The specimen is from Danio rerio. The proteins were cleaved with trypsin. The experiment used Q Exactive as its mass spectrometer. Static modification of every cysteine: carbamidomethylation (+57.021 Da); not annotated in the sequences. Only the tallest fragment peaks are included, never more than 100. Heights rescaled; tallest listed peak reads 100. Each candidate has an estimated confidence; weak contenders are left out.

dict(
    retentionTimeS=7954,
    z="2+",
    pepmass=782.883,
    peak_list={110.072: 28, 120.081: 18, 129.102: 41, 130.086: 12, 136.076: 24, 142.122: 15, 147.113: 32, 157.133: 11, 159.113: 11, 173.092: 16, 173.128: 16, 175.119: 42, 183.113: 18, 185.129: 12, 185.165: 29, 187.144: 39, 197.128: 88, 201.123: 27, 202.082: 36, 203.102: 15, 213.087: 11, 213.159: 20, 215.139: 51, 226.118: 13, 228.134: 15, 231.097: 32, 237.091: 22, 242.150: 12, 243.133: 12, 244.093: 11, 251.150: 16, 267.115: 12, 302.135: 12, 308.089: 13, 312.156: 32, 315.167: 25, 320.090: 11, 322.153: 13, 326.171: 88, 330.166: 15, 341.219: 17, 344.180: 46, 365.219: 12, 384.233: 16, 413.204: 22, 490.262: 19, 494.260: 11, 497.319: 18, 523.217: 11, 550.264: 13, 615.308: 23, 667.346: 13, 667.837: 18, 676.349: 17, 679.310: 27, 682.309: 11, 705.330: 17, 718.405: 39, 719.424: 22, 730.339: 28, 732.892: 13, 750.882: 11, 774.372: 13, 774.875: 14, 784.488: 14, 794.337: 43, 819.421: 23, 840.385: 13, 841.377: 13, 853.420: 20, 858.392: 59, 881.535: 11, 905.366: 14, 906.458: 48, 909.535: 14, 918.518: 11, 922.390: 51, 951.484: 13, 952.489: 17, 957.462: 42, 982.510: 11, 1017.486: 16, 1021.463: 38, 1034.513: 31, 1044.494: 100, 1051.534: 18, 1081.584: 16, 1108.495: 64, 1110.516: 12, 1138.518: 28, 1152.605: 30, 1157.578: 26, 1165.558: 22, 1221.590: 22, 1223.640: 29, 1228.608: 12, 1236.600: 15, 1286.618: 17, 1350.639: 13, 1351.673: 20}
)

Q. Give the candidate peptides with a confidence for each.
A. LTELSVQDEEVM(+15.99)R
Match confidence: confident, 99%
Other possibilities: -

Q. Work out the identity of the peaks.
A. y9-CH4SO (1044.49); b2-H2O (197.13); b3-H2O (326.17); y9 (1108.50); y7-CH4SO (858.39); b2 (215.14); y7 (922.39); b3 (344.18); y6 (794.34); y8-CH4SO (957.46); y1 (175.12); a2 (187.14); y8 (1021.46); y6-CH4SO (730.34); y5 (679.31); y10-CH4SO (1157.58); internal SVQ (315.17); y5-CH4SO (615.31); y10 (1221.59); y11-CH4SO (1286.62); precursor-NH3(2+) iso1 (774.88); y7-NH3 (905.37); y2 (322.15); y11 (1350.64); precursor-NH3(2+) (774.37); y4 (550.26); precursor-CH4SO(2+) (750.88)
Probable second peptide in the scan: VTEAMQSTLDSEVR (2+), giving b2 (201.12); b3 (330.17); y4 (490.26); y7 (819.42); y8 (906.46); y9 (1034.51); y10 (1165.56)